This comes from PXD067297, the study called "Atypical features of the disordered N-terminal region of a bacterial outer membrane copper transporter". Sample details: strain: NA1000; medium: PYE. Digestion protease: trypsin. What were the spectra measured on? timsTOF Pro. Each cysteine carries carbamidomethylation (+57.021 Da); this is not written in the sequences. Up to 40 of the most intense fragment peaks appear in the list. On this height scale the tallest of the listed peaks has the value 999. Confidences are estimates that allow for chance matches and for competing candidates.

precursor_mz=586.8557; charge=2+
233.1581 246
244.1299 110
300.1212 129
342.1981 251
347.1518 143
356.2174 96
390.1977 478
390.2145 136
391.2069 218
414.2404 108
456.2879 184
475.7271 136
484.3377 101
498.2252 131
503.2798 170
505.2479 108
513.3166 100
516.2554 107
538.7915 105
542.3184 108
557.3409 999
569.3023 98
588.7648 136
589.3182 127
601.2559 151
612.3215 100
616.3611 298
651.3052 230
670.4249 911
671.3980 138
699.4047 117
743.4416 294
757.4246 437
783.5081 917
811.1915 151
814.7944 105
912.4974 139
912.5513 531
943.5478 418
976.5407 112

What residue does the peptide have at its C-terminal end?
R = arginine.

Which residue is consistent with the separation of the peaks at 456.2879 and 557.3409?
Gap: 101.0530 | Match: threonine (T) | Residue mass: 101.0477

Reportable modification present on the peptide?
No, none.

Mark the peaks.
557.3409 y5; 783.5081 y7; 670.4249 y6; 912.5513 y8; 390.1977 b3; 616.3611 b5; 456.2879 y4; 503.2798 b4; 699.4047 b6-H2O; 356.2174 EIL internal

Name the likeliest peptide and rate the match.
LFEILTIPAR, 99%

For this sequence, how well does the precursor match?
The m/z calculates to 586.8555, so the error is +0.3 ppm.